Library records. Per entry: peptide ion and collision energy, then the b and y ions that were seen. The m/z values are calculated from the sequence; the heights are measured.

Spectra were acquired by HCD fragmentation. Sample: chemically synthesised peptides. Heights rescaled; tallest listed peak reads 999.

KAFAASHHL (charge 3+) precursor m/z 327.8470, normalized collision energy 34
132.102	90	y1+
200.139	50	b2+
203.614	50	y3++
247.130	130	y4++
269.161	999	y2+
282.648	40	y5++
318.167	40	y6++
347.208	150	b3+
391.701	20	y7++
406.220	170	y3+
418.245	210	b4+
489.282	20	b5+
493.252	160	y4+
564.289	150	y5+
635.326	180	y6+
713.373	20	b7+

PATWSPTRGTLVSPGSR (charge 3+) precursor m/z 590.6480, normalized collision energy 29
169.097	220	b2+
175.119	20	y1+
208.616	20	y4++
252.132	30	y5++
270.145	120	b3+
416.225	50	y4+
456.224	10	b4+
503.257	70	y5+
528.267	10	b10++
543.256	10	b5+
584.809	30	b11++
602.326	40	y6+
614.344	280	y12++
634.343	20	b12++
657.860	500	y13++
677.859	10	b13++
715.410	20	y7+
750.900	450	y14++
801.423	999	y15++
836.942	500	y16++
873.479	20	y9+

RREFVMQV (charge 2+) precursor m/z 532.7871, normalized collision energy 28
118.086	80	y1+
246.145	200	y2+
295.164	70	b4++
313.210	230	b2+
344.698	130	b5++
377.185	180	y3+
410.218	410	b6++
442.252	50	b3+
474.248	999	b7++
623.322	80	y5+
688.389	100	b5+
819.429	100	b6+
908.466	70	y7+

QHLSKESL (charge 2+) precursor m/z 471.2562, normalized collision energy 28
110.071	43	H immonium
132.102	300	y1+
219.134	571	y2+
266.125	257	b2+
348.177	57	y3+
379.209	128	b3+
405.709	371	b7++
407.227	485	y7++
466.241	43	b4+
476.271	214	y4+
563.304	899	y5+
676.388	999	y6+
810.410	100	b7+
813.446	71	y7+